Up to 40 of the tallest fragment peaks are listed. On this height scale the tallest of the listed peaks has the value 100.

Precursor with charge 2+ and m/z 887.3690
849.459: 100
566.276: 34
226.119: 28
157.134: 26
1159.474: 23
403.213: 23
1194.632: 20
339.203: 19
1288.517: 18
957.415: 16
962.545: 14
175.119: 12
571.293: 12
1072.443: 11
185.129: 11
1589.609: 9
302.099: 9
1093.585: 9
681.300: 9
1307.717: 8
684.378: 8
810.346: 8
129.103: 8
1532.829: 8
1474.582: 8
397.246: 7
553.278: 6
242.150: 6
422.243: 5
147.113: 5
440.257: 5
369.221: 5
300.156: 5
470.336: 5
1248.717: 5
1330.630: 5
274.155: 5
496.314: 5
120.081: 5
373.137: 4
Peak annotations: 120.081 -> immonium F | 157.134 -> a2 | 175.119 -> y1 | 185.129 -> b2 | 300.156 -> b3 | 302.099 -> internal-DGE | 403.213 -> y3 | 566.276 -> y4 | 681.300 -> y5 | 810.346 -> y6 | 957.415 -> y7 | 1072.443 -> y8 | 1159.474 -> y9 | 1288.517 -> y10 | 1474.582 -> y12 | 1589.609 -> y13
Likeliest peptide: ALDGEESDFEDYPMR
How sure: firm, 99%
Modifications: none | Elemental formula: C75H108N18O30S | Monoisotopic mass: 1772.7199 Da | Precursor mass error: +2.0 ppm | Neutral mass: 1772.723 Da | Order not shown by the fragments: A1-L2, G4-E5, P13-M14
Probable co-eluting peptide: LQPQITMIPPSAQPPR, charge 2, m/z 887.49; its peaks: 242.150 -> b2 | 339.203 -> b3 | 849.459 -> y8 | 962.545 -> y9 | 1093.585 -> y10 | 1194.632 -> y11 | 1307.717 -> y12 | 1532.829 -> y14

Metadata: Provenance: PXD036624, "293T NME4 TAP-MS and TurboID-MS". The specimen is from Homo sapiens. Sample details: strain: HEK293T; material: cells; treatment: bait: NME4. Digest: trypsin. Fragmentation was carried out by HCD, with Q Exactive HF as the instrument.